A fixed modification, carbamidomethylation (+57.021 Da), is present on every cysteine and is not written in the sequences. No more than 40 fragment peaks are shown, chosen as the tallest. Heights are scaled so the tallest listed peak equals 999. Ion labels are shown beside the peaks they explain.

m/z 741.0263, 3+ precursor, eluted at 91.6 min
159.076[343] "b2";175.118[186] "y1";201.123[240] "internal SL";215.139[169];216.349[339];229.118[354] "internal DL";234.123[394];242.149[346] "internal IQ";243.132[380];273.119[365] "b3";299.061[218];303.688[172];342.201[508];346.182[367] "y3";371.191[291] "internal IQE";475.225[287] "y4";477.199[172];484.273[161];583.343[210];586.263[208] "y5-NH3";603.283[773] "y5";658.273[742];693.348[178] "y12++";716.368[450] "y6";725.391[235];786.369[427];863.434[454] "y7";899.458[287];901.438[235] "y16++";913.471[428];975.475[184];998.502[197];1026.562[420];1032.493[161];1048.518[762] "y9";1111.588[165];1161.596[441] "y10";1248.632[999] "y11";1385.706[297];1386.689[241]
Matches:
#1 SANFSTDLHSLGQFIQEGNR, very high, 99%
Mods: none | Chemical formula: C95H145N29O33 | Error: +0.5 ppm | Intensity explained: 53% | Cleavages seen: 13 of 19 | Specificity: one end was not made by the enzyme

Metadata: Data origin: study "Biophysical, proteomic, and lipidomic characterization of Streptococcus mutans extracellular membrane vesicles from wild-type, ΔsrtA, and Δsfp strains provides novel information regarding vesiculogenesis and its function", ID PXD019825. This sample is of Streptococcus mutans serotype C origin. Bligh and Dyer protein extraction, trypsin/Lys-C digestion, nanoLC on C18 with a 260 min gradient, Q Exactive HF Orbitrap, label-free, data-dependent acquisition. Experimental condition: material: cytoplasmic membrane; medium: Terleckyj defined medium; genotype: wild type. The peptides come from proteins digested with trypsin. MS instrument: Q Exactive HF.